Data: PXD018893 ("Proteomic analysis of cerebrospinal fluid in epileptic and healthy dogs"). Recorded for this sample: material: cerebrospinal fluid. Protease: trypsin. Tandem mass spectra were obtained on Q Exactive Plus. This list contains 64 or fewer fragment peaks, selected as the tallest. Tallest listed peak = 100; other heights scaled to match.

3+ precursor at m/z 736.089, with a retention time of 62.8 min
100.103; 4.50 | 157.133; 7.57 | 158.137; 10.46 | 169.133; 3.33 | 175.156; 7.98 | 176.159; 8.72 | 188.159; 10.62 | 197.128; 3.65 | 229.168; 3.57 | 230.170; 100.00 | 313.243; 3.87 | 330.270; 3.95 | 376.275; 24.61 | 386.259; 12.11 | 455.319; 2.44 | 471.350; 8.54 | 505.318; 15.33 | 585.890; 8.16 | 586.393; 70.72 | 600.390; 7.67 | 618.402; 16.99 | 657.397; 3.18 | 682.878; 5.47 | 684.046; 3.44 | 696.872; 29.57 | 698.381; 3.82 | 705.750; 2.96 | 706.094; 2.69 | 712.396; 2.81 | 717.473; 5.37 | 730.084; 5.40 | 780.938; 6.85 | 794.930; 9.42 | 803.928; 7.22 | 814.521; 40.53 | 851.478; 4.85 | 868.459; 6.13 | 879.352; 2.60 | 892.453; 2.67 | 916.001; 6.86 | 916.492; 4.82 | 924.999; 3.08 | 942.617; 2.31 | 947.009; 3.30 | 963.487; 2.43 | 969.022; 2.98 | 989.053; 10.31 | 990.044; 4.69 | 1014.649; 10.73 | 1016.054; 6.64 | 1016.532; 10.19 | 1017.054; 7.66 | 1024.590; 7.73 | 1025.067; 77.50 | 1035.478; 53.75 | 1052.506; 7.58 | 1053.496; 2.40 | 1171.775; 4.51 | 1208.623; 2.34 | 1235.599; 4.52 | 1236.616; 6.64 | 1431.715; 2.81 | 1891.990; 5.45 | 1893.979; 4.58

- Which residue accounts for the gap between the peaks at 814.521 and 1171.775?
  gap=357.254; residue=lysine (K) with a TMT 6/10/11-plex tag; residue mass=357.258

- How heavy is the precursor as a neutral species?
  It is 2205.245 Da, since (m/z − 1.00728) × 3 gives that value.

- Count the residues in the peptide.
  The peptide has 12 residues.

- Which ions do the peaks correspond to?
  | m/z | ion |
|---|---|
| 376.275 | y1 |
| 505.318 | y2 |
| 618.402 | y3 |
| 717.473 | y4 |
| 814.521 | y5 |
| 1171.775 | y6 |
| 586.393 | y6^2 |
| 868.459 | y10^2 |
| 471.350 | b2 |
| 600.390 | b3 |
| 1035.478 | b6 |
| 696.872 | b7^2 |
| 794.930 | b9^2 |
| 851.478 | b10^2 |
| 916.001 | b11^2 |
| 730.084 | parent-18^3 |
| 169.133 | int(PV-28) |
| 197.128 | int(PV) |
| 455.319 | int(K(tmt)P) |
| 230.170 | cleaved tag |

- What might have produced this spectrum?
  LK(tmt)EC(cam)C(cam)DK(tmt)PVLEK(tmt) (0.99)

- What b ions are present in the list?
  b2, b3, b6, b7, b9, b10 and b11.

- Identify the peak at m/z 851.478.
  The identity of the m/z 851.478 peak is b10^2: the first 10 residues (LKECCDKPVL), charge 2+.

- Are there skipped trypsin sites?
  1: after K2.

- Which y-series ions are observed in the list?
  y1, y2, y3, y4, y5, y6 and y10.